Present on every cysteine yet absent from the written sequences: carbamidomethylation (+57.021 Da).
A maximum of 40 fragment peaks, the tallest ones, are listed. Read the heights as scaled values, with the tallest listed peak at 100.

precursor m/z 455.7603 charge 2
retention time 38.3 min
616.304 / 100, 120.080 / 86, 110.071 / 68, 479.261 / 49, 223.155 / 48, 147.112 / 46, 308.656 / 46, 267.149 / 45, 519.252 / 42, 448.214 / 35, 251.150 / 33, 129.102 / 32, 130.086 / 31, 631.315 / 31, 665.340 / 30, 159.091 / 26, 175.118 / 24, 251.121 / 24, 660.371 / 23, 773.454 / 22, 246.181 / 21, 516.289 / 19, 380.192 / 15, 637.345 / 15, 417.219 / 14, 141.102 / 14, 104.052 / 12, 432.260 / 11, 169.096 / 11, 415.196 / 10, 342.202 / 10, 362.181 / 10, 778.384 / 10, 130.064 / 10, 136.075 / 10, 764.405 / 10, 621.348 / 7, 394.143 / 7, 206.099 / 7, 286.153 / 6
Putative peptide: HIEVWVK
Posterior probability: 99%
Formula: C44H67N11O10 | Theoretical neutral mass: 909.5072 Da | Explained intensity: 48%
Ions assigned:
147.112 → y1+
246.181 → y2+
432.260 → y3+
660.371 → y5+
773.454 → y6+
251.150 → b2+
380.192 → b3+
479.261 → b4+
665.340 → b5+
764.405 → b6+
129.102 → y1-H2O+
130.086 → y1-NH3+
362.181 → b3-H2O+
223.155 → a2+
637.345 → a5+
286.153 → VW internal
342.202 → IEV internal
415.196 → EVW internal
110.071 → imm(H)
159.091 → imm(W)
Likely interfering peptide: MFDVGGQR (2+, m/z 455.22): y1+ 175.118, b3+ 394.143, y4+ 417.219, y5+ 516.289, y6+ 631.315, y7+ 778.384

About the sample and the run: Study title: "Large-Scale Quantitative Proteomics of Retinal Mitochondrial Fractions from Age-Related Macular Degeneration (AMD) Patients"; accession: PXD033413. Species of origin: Homo sapiens. Conditions of this sample: material: retinal pigment epithelium, organelle-enriched fraction; clinical group: early AMD (Minnesota Grading System stage 2). Enzyme: trypsin. Instrument of acquisition: Orbitrap Fusion Lumos.